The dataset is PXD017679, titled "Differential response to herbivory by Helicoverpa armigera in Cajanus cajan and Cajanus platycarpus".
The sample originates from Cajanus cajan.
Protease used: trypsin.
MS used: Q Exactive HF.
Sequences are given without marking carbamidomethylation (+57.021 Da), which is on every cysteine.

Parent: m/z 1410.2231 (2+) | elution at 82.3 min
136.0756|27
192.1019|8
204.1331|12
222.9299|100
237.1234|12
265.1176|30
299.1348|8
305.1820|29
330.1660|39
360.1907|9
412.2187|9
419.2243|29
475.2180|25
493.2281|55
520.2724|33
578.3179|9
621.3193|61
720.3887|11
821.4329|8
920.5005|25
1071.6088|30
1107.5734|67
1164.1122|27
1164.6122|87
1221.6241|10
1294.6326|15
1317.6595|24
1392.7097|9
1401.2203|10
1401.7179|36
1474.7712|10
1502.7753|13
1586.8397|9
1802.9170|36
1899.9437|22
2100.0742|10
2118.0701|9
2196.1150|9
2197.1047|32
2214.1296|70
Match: YTIDLPSNISEIRPGQDVTVTTNTGK
Match probability: 0.99
Calculated mass: 2818.4349 Da
Bond coverage: 15 of 25
From protein: Aconitate hydratase (KK1_034738, A0A151RMM1)
Residues: 926-951
Organism: Cajanus cajan
Neutral mass: 2818.432 Da
Stretches of unproven order: Y1-T2, P6-I9, S10-E11, I12-R13, P14-D17, G25-K26
What each peak is:
136.0756|27 [immonium Y]
192.1019|8 [?]
204.1331|12 [y2]
222.9299|100 [?]
237.1234|12 [a2]
265.1176|30 [b2]
299.1348|8 [internal PSN]
305.1820|29 [y3]
330.1660|39 [internal TID]
360.1907|9 [b3-H2O]
412.2187|9 [internal LPSN]
419.2243|29 [y4]
475.2180|25 [b4-H2O]
493.2281|55 [b4]
520.2724|33 [y5]
578.3179|9 [?]
621.3193|61 [y6]
720.3887|11 [y7]
821.4329|8 [y8]
920.5005|25 [y9]
1071.6088|30 [?]
1107.5734|67 [y21++]
1164.1122|27 [y22++]
1164.6122|87 [?]
1221.6241|10 [y23++]
1294.6326|15 [?]
1317.6595|24 [y13]
1392.7097|9 [?]
1401.2203|10 [parent-H2O++]
1401.7179|36 [parent-NH3++]
1474.7712|10 [?]
1502.7753|13 [b13]
1586.8397|9 [y15]
1802.9170|36 [y17]
1899.9437|22 [b17]
2100.0742|10 [b19]
2118.0701|9 [?]
2196.1150|9 [y21-H2O]
2197.1047|32 [y21-NH3]
2214.1296|70 [y21]